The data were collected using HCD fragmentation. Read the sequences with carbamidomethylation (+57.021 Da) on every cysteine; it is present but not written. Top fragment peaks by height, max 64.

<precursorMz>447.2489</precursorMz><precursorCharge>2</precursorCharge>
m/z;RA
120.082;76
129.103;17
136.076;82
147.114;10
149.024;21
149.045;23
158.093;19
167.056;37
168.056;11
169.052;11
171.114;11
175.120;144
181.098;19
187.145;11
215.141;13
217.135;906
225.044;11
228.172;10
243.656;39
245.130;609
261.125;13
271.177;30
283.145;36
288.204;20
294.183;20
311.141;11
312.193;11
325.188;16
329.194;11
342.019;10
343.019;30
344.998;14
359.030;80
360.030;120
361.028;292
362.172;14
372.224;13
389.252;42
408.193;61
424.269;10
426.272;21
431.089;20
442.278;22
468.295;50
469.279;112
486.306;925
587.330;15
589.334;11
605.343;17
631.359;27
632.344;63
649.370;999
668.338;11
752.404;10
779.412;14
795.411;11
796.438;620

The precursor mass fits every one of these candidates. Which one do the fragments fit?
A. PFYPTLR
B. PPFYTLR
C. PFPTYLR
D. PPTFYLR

It is A, PFYPTLR.

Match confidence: firm, 99%
Marked peaks: [(120.082, "imm. F"), (136.076, "imm. Y"), (158.093, "y1-NH3+"), (175.120, "y1+"), (187.145, "int(TL-CO)"), (215.141, "int(TL)"), (217.135, "a2+"), (243.656, "y4++"), (245.130, "b2+"), (261.125, "int(YP)"), (271.177, "y2-NH3+"), (283.145, "int(FY-CO)"), (288.204, "y2+"), (294.183, "int(PTL-H2O)"), (311.141, "int(FY)"), (312.193, "int(PTL)"), (325.188, "y5++"), (362.172, "int(YPT)"), (372.224, "y3-NH3+"), (389.252, "y3+"), (408.193, "b3+"), (468.295, "y4-H2O+"), (469.279, "y4-NH3+"), (486.306, "y4+"), (631.359, "y5-H2O+"), (632.344, "y5-NH3+"), (649.370, "y5+"), (779.412, "y6-NH3+"), (796.438, "y6+")]